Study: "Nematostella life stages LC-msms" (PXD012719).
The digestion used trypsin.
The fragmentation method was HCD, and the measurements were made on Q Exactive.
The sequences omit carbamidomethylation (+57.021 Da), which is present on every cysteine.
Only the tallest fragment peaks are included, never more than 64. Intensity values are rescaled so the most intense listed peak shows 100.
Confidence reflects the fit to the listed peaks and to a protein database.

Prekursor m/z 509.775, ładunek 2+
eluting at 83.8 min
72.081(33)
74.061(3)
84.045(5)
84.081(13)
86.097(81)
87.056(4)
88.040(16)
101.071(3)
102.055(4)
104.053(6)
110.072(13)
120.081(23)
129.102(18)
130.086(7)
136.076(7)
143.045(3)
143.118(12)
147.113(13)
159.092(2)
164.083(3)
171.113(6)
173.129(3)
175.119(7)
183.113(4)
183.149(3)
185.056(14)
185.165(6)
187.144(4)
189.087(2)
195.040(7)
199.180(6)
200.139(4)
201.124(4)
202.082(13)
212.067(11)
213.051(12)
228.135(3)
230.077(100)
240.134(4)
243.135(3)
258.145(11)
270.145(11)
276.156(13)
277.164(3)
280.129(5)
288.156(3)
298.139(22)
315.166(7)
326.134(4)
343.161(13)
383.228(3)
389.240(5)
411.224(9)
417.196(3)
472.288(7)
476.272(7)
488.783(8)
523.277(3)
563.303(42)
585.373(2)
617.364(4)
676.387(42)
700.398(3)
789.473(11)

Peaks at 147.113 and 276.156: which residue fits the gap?
For a gap of 129.043, the match is glutamate (E), with residue mass 129.043.

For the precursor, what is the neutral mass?
Taking the proton mass 1.00728 off the m/z and then multiplying by 2 gives 1017.535 Da.

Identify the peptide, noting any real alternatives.
DNILSSIEK
Conf.: confident

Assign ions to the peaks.
230.077 (b2); 86.097 (Imm-L/I); 563.303 (y5); 676.387 (y6); 129.102 (y1-H2O); 88.040 (a1); 84.081 (Imm-K-NH3); 147.113 (y1); 202.082 (a2); 276.156 (y2); 343.161 (b3); 213.051 (b2-NH3); 258.145 (y2-H2O); 212.067 (b2-H2O); 270.145 (internal LSS-H2O); 789.473 (y7); 315.166 (a3); 130.086 (y1-NH3); 476.272 (y4); 84.045 (Imm-E-H2O); 389.240 (y3); 326.134 (b3-NH3); 200.139 (internal NI-CO); 87.056 (Imm-N); 201.124 (internal LS); 183.113 (internal LS-H2O); 102.055 (Imm-E); 288.156 (internal LSS); 243.135 (internal IE); 417.196 (internal SSIE); 173.129 (internal LS-CO); 228.135 (internal NI)

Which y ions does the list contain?
y1, y2, y3, y4, y5, y6 and y7.

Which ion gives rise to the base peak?
The ion b2 gives the peak at m/z 230.077; it corresponds to the first 2 residues (DN), charge 1+.